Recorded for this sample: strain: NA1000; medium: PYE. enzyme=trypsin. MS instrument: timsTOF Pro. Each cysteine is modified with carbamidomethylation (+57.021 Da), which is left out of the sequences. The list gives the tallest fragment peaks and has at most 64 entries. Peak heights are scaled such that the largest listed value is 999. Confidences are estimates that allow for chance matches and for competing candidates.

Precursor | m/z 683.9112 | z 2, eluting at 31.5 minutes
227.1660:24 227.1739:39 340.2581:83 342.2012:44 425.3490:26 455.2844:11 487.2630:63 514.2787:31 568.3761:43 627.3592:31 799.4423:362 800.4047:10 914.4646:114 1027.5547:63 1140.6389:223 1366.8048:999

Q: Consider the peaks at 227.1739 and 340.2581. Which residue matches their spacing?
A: Difference 113.0842, in line with leucine or isoleucine (L/I) (residue mass 113.0841).

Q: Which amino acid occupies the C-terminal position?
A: R, arginine.

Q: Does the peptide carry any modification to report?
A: No, none.

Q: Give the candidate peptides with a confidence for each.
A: LILIDPSKPGTGR (confidence 90%)

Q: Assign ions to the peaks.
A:
prec 1366.8048
y8 799.4423
y11 1140.6389
y9 914.4646
b3 340.2581
y10 1027.5547
y5 487.2630
internal-LID 342.2012
b5 568.3761
b2 227.1739
y12^2 627.3592
y10^2 514.2787
internal-ILID 455.2844

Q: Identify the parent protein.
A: Aminoacyl peptidase (CCNA_02753, A0A0H3C9W9), residues 409 to 421.

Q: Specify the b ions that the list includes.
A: b2, b3 and b5.